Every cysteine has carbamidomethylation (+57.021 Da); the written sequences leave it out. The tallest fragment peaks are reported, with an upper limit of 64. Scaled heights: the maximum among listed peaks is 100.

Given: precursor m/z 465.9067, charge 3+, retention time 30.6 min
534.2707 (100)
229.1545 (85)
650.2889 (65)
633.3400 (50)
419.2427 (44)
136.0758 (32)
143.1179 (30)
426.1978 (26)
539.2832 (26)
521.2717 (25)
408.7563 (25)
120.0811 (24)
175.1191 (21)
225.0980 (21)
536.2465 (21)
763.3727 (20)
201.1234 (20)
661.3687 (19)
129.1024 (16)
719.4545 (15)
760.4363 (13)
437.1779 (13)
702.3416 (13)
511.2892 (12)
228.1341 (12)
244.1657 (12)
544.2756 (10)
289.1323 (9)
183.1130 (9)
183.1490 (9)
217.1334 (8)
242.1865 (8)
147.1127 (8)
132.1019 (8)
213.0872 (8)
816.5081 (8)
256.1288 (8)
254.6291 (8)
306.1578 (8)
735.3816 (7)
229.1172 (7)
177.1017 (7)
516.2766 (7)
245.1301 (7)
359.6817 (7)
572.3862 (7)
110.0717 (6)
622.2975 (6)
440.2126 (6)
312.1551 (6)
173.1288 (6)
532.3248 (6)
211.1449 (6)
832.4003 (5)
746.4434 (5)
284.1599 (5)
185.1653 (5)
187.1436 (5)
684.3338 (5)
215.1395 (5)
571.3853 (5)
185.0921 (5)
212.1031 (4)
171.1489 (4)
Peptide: SHPDVNIVDLMR, 0.99
Modified residues: none
Molecular formula: C59H98N18O19S
Precursor mass error: +0.5 ppm
Explained intensity: 45%
Backbone bonds with an ion: 9 of 11
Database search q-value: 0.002
From protein: Arginine--tRNA ligase, cytoplasmic (YDR341C, Q05506)
Measured neutral mass: 1394.698 Da
Residues whose order the peaks leave open: S1-H2, P3-D4
Peak assignments: 110.0717 imm(H), 175.1191 y(1), 225.0980 b(2), 289.1323 y(2)-NH3, 306.1578 y(2), 312.1551 internal PDV, 419.2427 y(3), 426.1978 internal PDVN, 437.1779 b(4), 534.2707 y(4), 536.2465 b(5), 539.2832 internal PDVNI, 622.2975 a(6), 633.3400 y(5), 650.2889 b(6), 735.3816 a(7), 763.3727 b(7)

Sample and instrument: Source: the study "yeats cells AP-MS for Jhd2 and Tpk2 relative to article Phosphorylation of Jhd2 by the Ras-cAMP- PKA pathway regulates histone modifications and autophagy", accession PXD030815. Source organism: Saccharomyces cerevisiae. The sample: material: affinity-purified protein complexes from cell lysate; medium: YPD rich medium; time: grown to OD600 1.0; extract: anti-FLAG or IgG bead affinity purification, on-bead trypsin digest. The digesting enzyme was trypsin. The measurements used Q Exactive HF as the mass spectrometer and HCD for fragmentation.